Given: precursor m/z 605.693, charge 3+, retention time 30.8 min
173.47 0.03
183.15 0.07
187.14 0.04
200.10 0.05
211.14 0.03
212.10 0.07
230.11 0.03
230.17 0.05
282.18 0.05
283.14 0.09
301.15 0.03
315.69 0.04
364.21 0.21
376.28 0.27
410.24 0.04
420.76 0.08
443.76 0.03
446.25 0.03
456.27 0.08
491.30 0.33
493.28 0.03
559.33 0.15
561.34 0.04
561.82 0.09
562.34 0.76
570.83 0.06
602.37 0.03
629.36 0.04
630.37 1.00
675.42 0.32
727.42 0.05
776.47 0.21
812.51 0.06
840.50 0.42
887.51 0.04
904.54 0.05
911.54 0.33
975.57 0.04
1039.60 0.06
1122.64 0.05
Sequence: [TMT6plex]-DTLAPIAQTLADK[TMT6plex]
Conf.: 0.99
Formula: C75[13C]8H141N17[15N]2O25; Theoretical neutral mass: 1814.0555 Da; Cleavages seen: 11 of 12; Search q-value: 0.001; Observed mass: 1814.057 Da; Order taken from the database: D1-T2
Peak identities: int. PI-CO at 183.15 | int. AQ at 200.10 | int. PI at 211.14 | int. QT-H2O at 212.10 | int. QT at 230.11 | intact tag at 230.17 | int. LAP at 282.18 | int. AQT-H2O at 283.14 | int. AQT at 301.15 | y1+ at 376.28 | int. PIAQ at 410.24 | y6-H2O++ at 443.76 | b2+ at 446.25 | y2+ at 491.30 | b3+ at 559.33 | y3+ at 562.34 | a4+ at 602.37 | b4+ at 630.37 | y4+ at 675.42 | b5+ at 727.42 | y5+ at 776.47 | a6+ at 812.51 | b6+ at 840.50 | y6-NH3+ at 887.51 | y6+ at 904.54 | b7+ at 911.54 | y7+ at 975.57 | b8+ at 1039.60 | b9-H2O+ at 1122.64

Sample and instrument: The specimen is from Chlamydomonas reinhardtii. Conditions of this sample: material: extracellular vesicles from culture medium. The peptides come from proteins digested with trypsin. The peptide ions were fragmented by HCD; the mass spectrometer was Orbitrap Fusion.